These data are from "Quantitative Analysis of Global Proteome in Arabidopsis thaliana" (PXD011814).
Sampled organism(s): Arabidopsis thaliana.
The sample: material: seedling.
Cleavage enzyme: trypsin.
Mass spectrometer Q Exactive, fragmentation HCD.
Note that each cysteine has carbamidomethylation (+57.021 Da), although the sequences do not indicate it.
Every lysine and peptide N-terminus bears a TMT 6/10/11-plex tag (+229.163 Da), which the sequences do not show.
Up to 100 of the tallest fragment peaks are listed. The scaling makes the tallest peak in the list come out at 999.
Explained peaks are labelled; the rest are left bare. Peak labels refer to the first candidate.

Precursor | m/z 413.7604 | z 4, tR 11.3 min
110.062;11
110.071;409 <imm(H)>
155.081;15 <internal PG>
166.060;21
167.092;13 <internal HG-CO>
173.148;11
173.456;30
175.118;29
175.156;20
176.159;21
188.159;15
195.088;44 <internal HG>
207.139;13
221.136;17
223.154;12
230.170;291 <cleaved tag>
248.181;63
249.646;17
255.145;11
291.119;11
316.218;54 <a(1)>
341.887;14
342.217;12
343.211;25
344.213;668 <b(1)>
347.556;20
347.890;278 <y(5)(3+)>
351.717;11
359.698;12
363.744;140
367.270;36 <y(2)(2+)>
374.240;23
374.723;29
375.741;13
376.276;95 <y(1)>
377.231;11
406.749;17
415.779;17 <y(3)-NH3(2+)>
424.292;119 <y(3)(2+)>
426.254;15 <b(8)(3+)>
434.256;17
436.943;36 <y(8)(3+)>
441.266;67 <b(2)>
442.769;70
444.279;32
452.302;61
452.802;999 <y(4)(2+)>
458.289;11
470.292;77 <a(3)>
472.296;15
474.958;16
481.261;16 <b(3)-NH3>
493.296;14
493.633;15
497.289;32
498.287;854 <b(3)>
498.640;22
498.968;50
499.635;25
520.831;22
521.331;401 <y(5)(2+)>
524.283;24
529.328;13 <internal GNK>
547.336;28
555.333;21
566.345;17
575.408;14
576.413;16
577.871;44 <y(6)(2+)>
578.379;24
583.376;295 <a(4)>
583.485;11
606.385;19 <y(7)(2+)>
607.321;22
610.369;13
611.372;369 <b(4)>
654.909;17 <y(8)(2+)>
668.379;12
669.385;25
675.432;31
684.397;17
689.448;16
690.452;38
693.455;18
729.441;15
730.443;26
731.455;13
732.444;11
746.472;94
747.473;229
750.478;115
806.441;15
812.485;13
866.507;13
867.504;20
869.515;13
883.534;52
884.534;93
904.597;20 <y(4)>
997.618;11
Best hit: NPGIHGNKK [0.99]
Modifications: only the fixed ones
Molecular formula: C65[13C]12H129N18[15N]3O18
Monoisotopic mass: 1651.0138 Da
Mass error: -0.8 ppm
Backbone bonds with an ion: 8 of 8
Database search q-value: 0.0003
Precursor neutral mass: 1651.012 Da